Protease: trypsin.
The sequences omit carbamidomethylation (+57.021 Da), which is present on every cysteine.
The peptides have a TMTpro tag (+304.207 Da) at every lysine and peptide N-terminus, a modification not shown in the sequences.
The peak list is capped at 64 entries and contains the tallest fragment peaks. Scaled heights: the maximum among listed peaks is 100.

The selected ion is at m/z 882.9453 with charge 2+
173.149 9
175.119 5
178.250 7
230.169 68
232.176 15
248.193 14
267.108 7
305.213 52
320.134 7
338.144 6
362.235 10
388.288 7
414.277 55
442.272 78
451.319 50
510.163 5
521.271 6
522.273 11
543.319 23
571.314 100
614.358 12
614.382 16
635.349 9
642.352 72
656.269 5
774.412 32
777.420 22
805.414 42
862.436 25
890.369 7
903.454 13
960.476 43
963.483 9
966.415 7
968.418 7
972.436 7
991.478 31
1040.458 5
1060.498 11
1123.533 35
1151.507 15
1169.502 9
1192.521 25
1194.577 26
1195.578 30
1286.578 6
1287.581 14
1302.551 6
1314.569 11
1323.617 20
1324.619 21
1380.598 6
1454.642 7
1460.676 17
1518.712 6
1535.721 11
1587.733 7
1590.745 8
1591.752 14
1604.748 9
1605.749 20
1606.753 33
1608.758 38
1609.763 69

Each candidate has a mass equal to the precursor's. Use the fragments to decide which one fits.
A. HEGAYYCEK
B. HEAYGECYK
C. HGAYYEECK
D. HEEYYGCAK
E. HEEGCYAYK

B, that is, HEAYGECYK.

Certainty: 0.99
Ion assignments: 451.319 -> y1; 614.382 -> y2; 774.412 -> y3; 903.454 -> y4; 960.476 -> y5; 1123.533 -> y6; 1194.577 -> y7; 1323.617 -> y8; 442.272 -> b1; 571.314 -> b2; 642.352 -> b3; 805.414 -> b4; 862.436 -> b5; 991.478 -> b6; 1151.507 -> b7; 1314.569 -> b8; 414.277 -> a1; 543.319 -> a2; 614.358 -> a3; 777.420 -> a4; 963.483 -> a6; 1286.578 -> a8; 510.163 -> internal YGEC; 305.213 -> tag ion; 1195.578 -> y7 13C; 1324.619 -> y8 13C